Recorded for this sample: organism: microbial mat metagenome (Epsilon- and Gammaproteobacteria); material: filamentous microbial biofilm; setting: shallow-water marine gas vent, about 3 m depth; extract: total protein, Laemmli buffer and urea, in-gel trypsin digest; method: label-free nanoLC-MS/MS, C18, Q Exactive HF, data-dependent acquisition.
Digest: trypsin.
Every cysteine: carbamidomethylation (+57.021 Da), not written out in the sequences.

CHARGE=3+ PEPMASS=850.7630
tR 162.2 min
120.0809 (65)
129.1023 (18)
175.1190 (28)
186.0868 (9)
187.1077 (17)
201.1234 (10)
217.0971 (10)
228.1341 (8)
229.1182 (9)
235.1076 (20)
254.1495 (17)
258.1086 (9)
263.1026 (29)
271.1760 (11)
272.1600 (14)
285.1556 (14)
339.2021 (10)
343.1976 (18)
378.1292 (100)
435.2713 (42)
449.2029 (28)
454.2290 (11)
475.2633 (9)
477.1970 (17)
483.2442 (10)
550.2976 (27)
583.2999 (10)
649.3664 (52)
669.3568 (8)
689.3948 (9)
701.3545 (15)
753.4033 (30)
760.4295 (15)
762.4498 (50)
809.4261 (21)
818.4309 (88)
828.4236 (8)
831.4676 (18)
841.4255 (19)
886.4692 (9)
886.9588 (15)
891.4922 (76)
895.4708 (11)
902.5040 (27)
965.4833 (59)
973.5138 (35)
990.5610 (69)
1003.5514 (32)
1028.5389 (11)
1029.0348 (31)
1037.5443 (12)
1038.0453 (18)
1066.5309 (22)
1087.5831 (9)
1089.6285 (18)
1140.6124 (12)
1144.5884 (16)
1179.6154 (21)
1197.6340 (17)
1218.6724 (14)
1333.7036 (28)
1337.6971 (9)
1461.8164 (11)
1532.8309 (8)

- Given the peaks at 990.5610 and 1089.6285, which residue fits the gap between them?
  The difference is 99.0675, which corresponds to valine (V), residue mass 99.0684.

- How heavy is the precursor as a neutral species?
  (m/z − 1.00728) × 3 = 2549.267 Da.

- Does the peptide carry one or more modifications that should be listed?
  None.

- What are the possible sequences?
  FDDVQGVQEAKDEVVEIVDFLR
Estimated probability: 99%

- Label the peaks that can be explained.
  175.1190 y1 | 435.2713 y3 | 550.2976 y4 | 649.3664 y5 | 762.4498 y6 | 891.4922 y7 | 990.5610 y8 | 1089.6285 y9 | 1218.6724 y10 | 1333.7036 y11 | 1532.8309 y13 | 895.4708 y15^2+ | 973.5138 y17^2+ | 1037.5443 y18^2+ | 1144.5884 y20^2+ | 263.1026 b2 | 378.1292 b3 | 477.1970 b4 | 271.1760 y2-17 | 886.4692 y15-18^2+ | 886.9588 y15-17^2+ | 1028.5389 y18-18^2+ | 1029.0348 y18-17^2+ | 235.1076 a2 | 449.2029 a4 | 186.0868 int QG | 201.1234 int EV-28 | 228.1341 int VQ | 229.1182 int EV | 258.1086 int QE | 285.1556 int VQG | 120.0809 F immonium | 1038.0453 y18^2+ 13C

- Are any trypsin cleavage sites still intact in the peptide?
  missed=1; after K11.